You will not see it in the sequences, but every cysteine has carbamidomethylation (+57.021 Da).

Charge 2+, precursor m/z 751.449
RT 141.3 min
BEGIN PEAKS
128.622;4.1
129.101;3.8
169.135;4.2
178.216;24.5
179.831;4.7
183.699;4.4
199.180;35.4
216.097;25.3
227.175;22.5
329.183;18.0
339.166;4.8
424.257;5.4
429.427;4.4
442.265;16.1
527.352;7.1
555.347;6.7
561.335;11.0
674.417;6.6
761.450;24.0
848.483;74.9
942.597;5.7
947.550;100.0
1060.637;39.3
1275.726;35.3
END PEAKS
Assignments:
  947.550 y9
  848.483 y8
  1060.637 y10
  199.180 a2
  1275.726 y12
  216.097 SQ internal
  761.450 y7
  227.175 b2
  329.183 ISQ internal
  442.265 b4
  561.335 y5
  527.352 a5
  555.347 b5
  674.417 y6
  424.257 b4-H2O
Likeliest peptide: LISQIVSSITASLR[Methyl]
Conf.: 85%
Alternative assignments: -
Chemical formula: C66H120N18O21
Bond coverage: 7 of 13
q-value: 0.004
Measured neutral mass: 1500.883 Da
Order not shown by the fragments: S3-Q4, T10-R14

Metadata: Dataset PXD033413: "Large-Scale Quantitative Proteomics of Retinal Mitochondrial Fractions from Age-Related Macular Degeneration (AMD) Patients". Taxon: Homo sapiens. The sample: material: retinal pigment epithelium, organelle-enriched fraction; clinical group: no AMD (Minnesota Grading System stage 1). Proteins were digested with trypsin. Measured on Orbitrap Fusion Lumos.